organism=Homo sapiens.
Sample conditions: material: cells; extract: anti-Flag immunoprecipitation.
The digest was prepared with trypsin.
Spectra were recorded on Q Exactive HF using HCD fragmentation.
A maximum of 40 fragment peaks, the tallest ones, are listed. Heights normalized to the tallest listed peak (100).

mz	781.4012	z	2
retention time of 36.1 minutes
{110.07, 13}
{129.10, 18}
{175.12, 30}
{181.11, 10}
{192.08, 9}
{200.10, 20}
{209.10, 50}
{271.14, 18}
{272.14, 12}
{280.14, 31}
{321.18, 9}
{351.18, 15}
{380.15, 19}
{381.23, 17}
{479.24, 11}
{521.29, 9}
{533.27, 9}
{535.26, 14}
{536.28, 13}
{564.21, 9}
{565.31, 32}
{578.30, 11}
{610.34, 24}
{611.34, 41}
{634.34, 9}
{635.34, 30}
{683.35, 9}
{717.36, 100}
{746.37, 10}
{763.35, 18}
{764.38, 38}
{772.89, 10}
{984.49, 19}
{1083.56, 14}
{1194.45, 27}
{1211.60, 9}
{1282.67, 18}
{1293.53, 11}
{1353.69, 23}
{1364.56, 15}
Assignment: AHAAQVTC[Propionamide]VAASPHK 0.70
Fragment assignments: 381.23: y3, 610.34: y6, 984.49: y9, 1083.56: y10, 1211.60: y11, 1282.67: y12, 1353.69: y13, 209.10: b2, 280.14: b3, 351.18: b4, 479.24: b5, 578.30: b6, 129.10: y1-H2O, 521.29: y5-H2O, 181.11: a2, 772.89: parent-NH3++, 271.14: internal-AAQ, 110.07: immonium H